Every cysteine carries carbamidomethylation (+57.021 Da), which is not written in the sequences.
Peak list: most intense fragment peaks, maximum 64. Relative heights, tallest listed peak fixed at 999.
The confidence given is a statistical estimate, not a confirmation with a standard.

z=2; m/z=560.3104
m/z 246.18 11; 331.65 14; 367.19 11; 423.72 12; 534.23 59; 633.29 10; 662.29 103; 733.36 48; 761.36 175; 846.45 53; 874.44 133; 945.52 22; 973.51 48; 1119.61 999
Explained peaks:
* 1119.61 = precursor
* 761.36 = b6
* 874.44 = b7
* 662.29 = b5
* 534.23 = b4
* 846.45 = a7
* 733.36 = a6
* 973.51 = b8
* 945.52 = a8
* 331.65 = b5++
* 246.18 = y2
Likeliest peptide: FRDDQVIVK
Estimated confidence: firm
PTMs: none
Chemical formula: C50H82N14O15
Matched intensity: 98%
Cleavages seen: 5 of 8
Source protein: Peptidase, M16 family (CCNA_02721, A0A0H3CCX1)
Protein's organism: Caulobacter vibrioides
Neutral mass: 1118.606 Da
Residues whose order the peaks leave open: F1-D4

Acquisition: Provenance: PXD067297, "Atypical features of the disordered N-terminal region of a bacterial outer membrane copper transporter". Sample from Caulobacter vibrioides NA1000. Experimental condition: strain: NA1000; medium: PYE. Peptides were produced with trypsin as the protease. The experiment used timsTOF Pro as its mass spectrometer.